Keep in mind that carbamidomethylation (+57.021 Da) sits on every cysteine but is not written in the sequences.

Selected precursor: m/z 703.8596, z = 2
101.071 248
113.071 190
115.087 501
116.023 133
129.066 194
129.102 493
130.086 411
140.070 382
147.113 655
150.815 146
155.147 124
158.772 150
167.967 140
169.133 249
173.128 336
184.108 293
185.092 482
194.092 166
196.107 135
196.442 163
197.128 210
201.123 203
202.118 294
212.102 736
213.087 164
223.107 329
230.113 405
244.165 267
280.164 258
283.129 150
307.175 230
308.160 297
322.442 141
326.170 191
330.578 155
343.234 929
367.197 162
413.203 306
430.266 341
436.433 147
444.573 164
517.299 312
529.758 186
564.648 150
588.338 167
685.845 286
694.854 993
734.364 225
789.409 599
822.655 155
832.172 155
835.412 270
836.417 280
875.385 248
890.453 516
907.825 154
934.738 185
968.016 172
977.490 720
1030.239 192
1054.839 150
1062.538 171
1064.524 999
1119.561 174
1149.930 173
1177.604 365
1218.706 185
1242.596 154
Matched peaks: y1 +K (147.113) | y3 +PV (343.234) | y4 +S (430.266) | y5 +S (517.299) | y6 +A (588.338) | y8 +NS (789.409) | y9 +T (890.453) | y10 +S (977.490) | y11 +S (1064.524) | y12 +L (1177.604) | b2 +QT (230.113) | y1-H2O (129.102) | y1-NH3 (130.086) | b2-H2O (212.102) | b2-NH3 (213.087) | b3-NH3 (326.170) | b4-NH3 (413.203) | b13-H2O (1242.596) | a1 (101.071) | a2 (202.118) | precursor-H2O^2 (694.854) | internal PV-CO (169.133) | internal LS-CO (173.128) | internal SP (185.092) | internal PV (197.128) | internal LS (201.123)
Peptide candidates:
- QTLSSTNSASSPVK - firm, 99%
Molecular formula: C57H99N17O24; Theoretical neutral mass: 1405.7049 Da; Error: -0.2 ppm; Species: Sparus aurata; Residues the ladder does not order: Q1-T2, N7-S8, P12-V13

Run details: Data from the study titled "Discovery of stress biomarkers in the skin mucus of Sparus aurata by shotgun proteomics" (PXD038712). The sample was obtained from Sparus aurata. Sample conditions: material: skin mucus; treatment: hypoxia. The enzyme used for digestion was trypsin. What were the spectra measured on? Q Exactive.